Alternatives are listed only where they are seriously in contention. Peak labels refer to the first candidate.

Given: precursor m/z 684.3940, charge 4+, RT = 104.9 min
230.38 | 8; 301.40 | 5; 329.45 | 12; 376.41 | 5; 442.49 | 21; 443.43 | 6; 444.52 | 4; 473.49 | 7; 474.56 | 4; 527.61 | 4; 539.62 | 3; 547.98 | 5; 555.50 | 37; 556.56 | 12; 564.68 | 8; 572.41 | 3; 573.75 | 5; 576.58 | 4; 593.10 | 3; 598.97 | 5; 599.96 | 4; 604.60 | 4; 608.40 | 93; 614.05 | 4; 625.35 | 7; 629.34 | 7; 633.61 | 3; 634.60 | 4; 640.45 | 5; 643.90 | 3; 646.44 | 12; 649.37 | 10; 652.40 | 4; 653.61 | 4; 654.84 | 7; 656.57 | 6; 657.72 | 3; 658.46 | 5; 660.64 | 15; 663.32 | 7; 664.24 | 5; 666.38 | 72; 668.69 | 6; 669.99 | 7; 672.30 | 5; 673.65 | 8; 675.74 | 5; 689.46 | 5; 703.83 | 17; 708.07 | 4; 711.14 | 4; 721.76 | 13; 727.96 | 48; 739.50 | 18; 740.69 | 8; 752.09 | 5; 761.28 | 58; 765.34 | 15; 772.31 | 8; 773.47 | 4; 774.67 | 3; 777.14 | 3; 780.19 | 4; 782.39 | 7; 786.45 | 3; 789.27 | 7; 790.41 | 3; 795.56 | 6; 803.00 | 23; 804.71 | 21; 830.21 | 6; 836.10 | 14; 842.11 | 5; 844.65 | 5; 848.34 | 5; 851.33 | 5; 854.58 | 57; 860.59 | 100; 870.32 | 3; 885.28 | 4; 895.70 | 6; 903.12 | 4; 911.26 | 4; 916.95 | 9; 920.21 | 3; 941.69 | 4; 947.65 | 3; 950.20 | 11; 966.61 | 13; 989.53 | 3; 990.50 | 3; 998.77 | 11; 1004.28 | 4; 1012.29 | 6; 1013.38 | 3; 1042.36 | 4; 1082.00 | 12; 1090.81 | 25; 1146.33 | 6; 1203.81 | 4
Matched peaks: 564.68 y9²⁺, 950.20 y14²⁺, 998.77 y15²⁺ +P, 666.38 y15³⁺, 1090.81 y17²⁺ +PS, 765.34 y18³⁺ +I, 1203.81 y19²⁺ +I, 803.00 y19³⁺, 329.45 b1 +(+229.16)-V, 442.49 b2 +I, 555.50 b3 +I, 652.40 b4 +P, 739.50 b5 +S, 703.83 b9²⁺, 761.28 b10²⁺ +D, 804.71 b11²⁺ +S, 916.95 b13²⁺ +PQ, 854.58 b19³⁺, 301.40 a1, 1082.00 b16²⁺ or y17-H2O²⁺, 443.43 b2 iso1, 556.56 b3 iso1, 740.69 b5 iso1
Likeliest peptide: (+229.16)-VIIPSPPK(+229.16)DDSPQLSEELRR 99%
Chemical formula: C115[13C]8H206N30[15N]2O37; Explained intensity: 42%; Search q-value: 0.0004; Protein: Zinc finger protein 462 (ZNF462, Q96JM2)

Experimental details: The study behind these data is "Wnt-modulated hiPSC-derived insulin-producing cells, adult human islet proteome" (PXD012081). The analysed material came from Homo sapiens. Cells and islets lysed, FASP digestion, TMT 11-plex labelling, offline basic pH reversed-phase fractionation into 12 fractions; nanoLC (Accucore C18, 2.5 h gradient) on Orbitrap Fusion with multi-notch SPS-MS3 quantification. The sample: run type: fraction series; material: hiPSC-derived pancreatic endocrine cells and adult pancreatic islets (mixed in TMT pool); extract: basic pH reversed-phase peptide fraction. Proteolysis was carried out with trypsin. Acquisition details: instrument Orbitrap Fusion, fragmentation CID. The fragment scans are low resolution (about ±0.5 m/z).